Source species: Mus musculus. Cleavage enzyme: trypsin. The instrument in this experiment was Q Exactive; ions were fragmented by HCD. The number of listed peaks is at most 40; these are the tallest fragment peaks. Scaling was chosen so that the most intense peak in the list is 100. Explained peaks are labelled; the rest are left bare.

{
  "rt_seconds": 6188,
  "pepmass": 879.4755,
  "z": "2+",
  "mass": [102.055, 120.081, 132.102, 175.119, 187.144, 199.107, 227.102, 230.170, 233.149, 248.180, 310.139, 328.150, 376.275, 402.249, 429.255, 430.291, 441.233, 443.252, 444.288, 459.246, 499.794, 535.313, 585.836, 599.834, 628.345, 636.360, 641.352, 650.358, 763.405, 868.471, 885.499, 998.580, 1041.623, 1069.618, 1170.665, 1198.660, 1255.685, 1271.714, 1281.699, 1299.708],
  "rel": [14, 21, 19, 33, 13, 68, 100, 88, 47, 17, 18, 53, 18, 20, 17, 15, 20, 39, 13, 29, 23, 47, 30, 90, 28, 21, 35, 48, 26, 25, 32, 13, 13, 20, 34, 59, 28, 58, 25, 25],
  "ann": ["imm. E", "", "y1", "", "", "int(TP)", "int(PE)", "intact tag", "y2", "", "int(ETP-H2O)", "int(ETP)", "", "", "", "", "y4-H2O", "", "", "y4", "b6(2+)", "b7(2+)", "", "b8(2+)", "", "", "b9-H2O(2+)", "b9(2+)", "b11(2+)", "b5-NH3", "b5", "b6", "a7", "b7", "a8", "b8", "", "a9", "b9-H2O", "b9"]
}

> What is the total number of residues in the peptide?
Residues: 13.

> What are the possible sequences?
[TMT6plex]-QRLEEIAETPETI - confident, 99%

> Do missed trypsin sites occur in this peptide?
The missed-cleavage count is 1, with no cut after R2.

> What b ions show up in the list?
b5, b6, b7, b8, b9 and b11.